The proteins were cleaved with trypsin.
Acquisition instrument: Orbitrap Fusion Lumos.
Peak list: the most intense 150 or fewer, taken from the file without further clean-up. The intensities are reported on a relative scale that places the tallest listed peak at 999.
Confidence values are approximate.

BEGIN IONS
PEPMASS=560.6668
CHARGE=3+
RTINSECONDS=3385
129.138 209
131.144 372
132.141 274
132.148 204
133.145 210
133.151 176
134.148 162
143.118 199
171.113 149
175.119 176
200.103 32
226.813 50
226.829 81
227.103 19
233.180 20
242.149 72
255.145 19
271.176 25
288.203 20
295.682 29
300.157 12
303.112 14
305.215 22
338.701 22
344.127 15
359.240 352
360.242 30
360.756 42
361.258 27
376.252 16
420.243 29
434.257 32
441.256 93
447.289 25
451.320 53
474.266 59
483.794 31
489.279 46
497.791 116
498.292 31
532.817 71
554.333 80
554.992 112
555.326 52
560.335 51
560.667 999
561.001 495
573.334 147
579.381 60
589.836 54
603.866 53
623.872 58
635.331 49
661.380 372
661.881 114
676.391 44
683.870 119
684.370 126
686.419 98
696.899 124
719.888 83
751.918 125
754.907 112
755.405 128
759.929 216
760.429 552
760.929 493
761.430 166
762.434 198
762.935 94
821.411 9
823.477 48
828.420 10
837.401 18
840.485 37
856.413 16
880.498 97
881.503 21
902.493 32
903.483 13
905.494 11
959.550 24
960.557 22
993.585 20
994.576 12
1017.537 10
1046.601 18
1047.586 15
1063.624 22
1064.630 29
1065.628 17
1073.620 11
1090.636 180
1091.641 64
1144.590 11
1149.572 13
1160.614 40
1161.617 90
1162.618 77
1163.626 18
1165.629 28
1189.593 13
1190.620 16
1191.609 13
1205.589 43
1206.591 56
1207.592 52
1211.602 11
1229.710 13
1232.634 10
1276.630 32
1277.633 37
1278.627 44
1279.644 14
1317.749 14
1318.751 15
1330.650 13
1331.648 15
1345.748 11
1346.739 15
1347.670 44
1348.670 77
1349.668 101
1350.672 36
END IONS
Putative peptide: [+304.2071]-ERPIGHLVDALR
Confidence in the match: confident
Mods: a TMTpro tag on the N-terminus; Formula: C68[13C]7H127N21[15N]2O20; Precursor error: -1.0 ppm; Explained intensity: 54%; Cleavages seen: 11 of 11; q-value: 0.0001
Fragment ions:
reporter 129.138
reporter 131.144
reporter 132.141
reporter 132.148
reporter 133.145
reporter 133.151
reporter 134.148
y1 175.119
y2-NH3 271.176
y2 288.203
b2++ 295.682
internal DAL 300.157
intact tag 305.215
y3 359.240
y3 M+1 360.242
b1 434.257
y4 474.266
b6-NH3++ 489.279
b6++ 497.791
b6++ M+1 498.292
b7++ 554.333
precursor-NH3+++ 554.992
precursor-NH3+++ M+1 555.326
precursor+++ 560.667
precursor+++ M+1 561.001
y5 573.334
b8++ 603.866
y11++ 623.872
b9++ 661.380
b9++ M+1 661.881
y6 686.419
b10++ 696.899
y7 823.477
b5-NH3 840.485
y8 880.498
y8 M+1 881.503
y9 993.585
b6 994.576
y10 1090.636
y10 M+1 1091.641
y11-NH3 1229.710